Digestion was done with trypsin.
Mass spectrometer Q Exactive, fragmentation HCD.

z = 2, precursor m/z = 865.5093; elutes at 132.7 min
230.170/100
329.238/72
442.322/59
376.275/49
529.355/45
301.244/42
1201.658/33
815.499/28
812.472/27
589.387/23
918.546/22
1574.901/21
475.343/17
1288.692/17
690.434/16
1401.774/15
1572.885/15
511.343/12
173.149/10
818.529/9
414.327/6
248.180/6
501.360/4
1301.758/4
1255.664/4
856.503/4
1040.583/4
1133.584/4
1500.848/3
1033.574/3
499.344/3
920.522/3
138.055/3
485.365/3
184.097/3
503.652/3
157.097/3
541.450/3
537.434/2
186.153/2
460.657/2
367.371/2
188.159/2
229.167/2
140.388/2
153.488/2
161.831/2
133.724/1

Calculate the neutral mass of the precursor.
Subtract 1.00728 from the m/z and multiply the result by 2: 1729.004 Da.

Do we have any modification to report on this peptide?
Affirmative: a TMT 6/10/11-plex tag on the N-terminus, succinylation on K7 and a TMT 6/10/11-plex tag on K11.

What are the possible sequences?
{"[+229.1629]-VLSPADK[+100.0160]TNVK[+229.1629]": "high, 90%"}

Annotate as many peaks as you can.
whole tag at 230.170 | a1 at 301.244 | b1 at 329.238 | y1 at 376.275 | a2 at 414.327 | b2 at 442.322 | y2 at 475.343 | a3 at 501.360 | b3-H2O at 511.343 | b3 at 529.355 | y3 at 589.387 | y4 at 690.434 | b6 at 812.472 | precursor-H2O^2 at 856.503 | y5 at 918.546 | y6 at 1033.574 | b7 at 1040.583 | y8 at 1201.658 | b9 at 1255.664 | y9 at 1288.692 | y10 at 1401.774

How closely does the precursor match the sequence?
Calculated m/z: 865.5086; error: +0.8 ppm.

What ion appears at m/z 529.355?
You are looking at b3 at m/z 529.355, which corresponds to the first 3 residues (VLS), charge 1+.